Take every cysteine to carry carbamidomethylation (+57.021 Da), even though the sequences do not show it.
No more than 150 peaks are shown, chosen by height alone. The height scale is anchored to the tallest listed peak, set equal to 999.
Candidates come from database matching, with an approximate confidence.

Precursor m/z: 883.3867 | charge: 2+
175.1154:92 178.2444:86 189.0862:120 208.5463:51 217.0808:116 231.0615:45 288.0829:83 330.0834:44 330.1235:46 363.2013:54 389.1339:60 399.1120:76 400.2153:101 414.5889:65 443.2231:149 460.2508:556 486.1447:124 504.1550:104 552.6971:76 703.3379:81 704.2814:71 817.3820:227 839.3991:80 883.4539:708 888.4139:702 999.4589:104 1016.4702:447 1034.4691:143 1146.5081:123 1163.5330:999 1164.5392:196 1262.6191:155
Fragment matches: 175.1154: y1 +R; 363.2013: y3 +ST; 460.2508: y4 +P; 703.3379: y6 +NE; 817.3820: y7 +N; 888.4139: y8 +A; 1016.4702: y9 +Q; 1163.5330: y10 +F; 1262.6191: y11 +V; 217.0808: b2 +SE; 389.1339: b4 +GD; 504.1550: b5 +D; 443.2231: y4-NH3; 999.4589: y9-NH3; 1146.5081: y10-NH3; 486.1447: b5-H2O; 189.0862: a2; 231.0615: internal-DD; 288.0829: internal-GDD; 1164.5392: y10 13C
Proposed sequence: SEGDDVFQANNEPSTR - 0.99
Elemental formula: C71H108N22O31
Monoisotopic mass: 1764.7551 Da
Precursor mass error: +2.1 ppm
Bond coverage: 11 of 15
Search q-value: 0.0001

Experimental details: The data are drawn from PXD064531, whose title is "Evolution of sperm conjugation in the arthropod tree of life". Conditions of this sample: organism: Cuerna striata; material: spermatostyles (pooled from several males); extract: SDS-PAGE gel slice, in-gel tryptic digest; fraction: gel slice 2. Enzyme used for proteolysis: trypsin. Measurements were performed with Orbitrap Fusion Lumos as the instrument.